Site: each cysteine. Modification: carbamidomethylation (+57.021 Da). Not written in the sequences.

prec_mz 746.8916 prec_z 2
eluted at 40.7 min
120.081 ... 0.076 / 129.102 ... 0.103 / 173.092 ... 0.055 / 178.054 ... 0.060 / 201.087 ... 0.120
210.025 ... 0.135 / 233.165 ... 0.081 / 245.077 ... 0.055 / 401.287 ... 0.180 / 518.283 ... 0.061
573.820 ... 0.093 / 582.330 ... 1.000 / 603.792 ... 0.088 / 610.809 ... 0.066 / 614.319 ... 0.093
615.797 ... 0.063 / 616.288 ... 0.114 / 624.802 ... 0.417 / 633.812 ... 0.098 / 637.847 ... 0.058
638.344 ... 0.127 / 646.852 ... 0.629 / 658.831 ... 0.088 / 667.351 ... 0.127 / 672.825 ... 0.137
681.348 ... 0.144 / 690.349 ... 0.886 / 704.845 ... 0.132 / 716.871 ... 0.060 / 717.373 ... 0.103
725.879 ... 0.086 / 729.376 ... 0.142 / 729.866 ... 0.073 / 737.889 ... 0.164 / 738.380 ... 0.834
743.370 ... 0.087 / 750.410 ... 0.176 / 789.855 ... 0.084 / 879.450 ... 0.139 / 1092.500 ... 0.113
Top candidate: AEEKREGYERLL
How sure: confident
Close rivals: none close
Elemental formula: C64H105N19O22
Matched intensity: 64%
Cleavages seen: 8 of 11
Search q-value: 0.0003
Protein match: Ferritin light chain (FTL, P02792)
Protein positions: 56-67
Taxon: Homo sapiens
Precursor neutral mass: 1491.769 Da
Stretches of unproven order: A1-E2, G7-E9
Explained peaks:
m/z 401.287: y3
m/z 750.410: y6
m/z 879.450: y7
m/z 518.283: y8^2+
m/z 582.330: y9^2+
m/z 646.852: y10^2+
m/z 201.087: b2
m/z 743.370: b6
m/z 1092.500: b9
m/z 624.802: b10^2+
m/z 681.348: b11^2+
m/z 573.820: y9-17^2+
m/z 637.847: y10-18^2+
m/z 638.344: y10-17^2+
m/z 615.797: b10-18^2+
m/z 616.288: b10-17^2+
m/z 672.825: b11-17^2+
m/z 173.092: a2
m/z 737.889: precursor-18^2+
m/z 738.380: precursor-17^2+

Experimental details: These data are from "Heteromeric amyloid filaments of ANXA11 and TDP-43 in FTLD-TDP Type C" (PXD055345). The biological material was derived from Homo sapiens. The sample: material: prefrontal cortex, sarkosyl-insoluble filament extract; clinical group: FTLD-TDP type C; extract: sarkosyl-insoluble, chymotrypsin digest; fraction: 1. Cleaved with chymotrypsin. The mass spectrometer used was Q Exactive Plus, with HCD as the fragmentation method.